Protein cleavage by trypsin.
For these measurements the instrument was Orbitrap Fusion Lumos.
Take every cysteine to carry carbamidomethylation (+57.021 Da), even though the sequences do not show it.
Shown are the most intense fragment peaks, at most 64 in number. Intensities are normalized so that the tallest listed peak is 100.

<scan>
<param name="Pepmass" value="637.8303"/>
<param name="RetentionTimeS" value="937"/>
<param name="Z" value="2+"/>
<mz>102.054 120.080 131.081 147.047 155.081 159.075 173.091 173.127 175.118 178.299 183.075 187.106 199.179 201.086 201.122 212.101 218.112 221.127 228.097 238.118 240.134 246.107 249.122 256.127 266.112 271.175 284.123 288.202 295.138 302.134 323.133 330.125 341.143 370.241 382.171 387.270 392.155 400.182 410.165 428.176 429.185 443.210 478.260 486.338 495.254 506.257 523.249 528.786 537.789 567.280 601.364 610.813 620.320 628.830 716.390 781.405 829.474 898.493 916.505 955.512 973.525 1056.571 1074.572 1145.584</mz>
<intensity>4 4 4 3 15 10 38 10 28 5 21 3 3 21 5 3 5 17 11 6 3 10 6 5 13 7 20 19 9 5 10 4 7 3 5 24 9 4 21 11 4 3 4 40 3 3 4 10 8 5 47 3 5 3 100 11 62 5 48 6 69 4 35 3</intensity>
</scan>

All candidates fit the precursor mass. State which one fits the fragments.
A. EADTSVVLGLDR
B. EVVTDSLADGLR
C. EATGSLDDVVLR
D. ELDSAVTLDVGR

(C)
Matched b and y ions per candidate: 4 for A, 2 for B, 13 for C and 1 for D.

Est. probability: 99%
Fragment ions: 102.054 a1+ | 131.081 internal-TG-CO | 159.075 internal-TG | 173.091 a2+ | 173.127 internal-SL-CO | 175.118 y1+ | 183.075 b2-H2O+ | 201.086 b2+ | 201.122 internal-SL | 228.097 internal-TGS-H2O | 246.107 internal-TGS | 271.175 y2-NH3+ | 284.123 b3-H2O+ | 288.202 y2+ | 302.134 b3+ | 330.125 internal-DDV | 341.143 b4-H2O+ | 370.241 y3-NH3+ | 387.270 y3+ | 428.176 b5-H2O+ | 443.210 internal-LDDV | 478.260 y9-H2O++ | 486.338 y4+ | 528.786 y10-H2O++ | 537.789 y10++ | 601.364 y5+ | 628.830 prec-H2O++ | 716.390 y6+ | 829.474 y7+ | 898.493 y8-H2O+ | 916.505 y8+ | 955.512 y9-H2O+ | 973.525 y9+ | 1056.571 y10-H2O+ | 1074.572 y10+